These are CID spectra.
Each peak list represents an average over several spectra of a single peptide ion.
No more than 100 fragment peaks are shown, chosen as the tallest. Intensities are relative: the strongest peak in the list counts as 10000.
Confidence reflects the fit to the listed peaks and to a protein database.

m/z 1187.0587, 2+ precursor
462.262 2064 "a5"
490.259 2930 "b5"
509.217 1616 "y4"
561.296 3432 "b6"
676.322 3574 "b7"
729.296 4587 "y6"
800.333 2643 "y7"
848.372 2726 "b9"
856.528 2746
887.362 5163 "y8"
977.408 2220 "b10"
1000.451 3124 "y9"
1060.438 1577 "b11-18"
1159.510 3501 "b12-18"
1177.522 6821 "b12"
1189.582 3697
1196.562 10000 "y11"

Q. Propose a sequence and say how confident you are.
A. {"GGVYLADGDETVPVLSAGYMC[+57.0215]AK": "99%"}

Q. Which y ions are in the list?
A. y4, y6, y7, y8, y9 and y11.

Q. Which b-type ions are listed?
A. b5, b6, b7, b9, b10 and b12.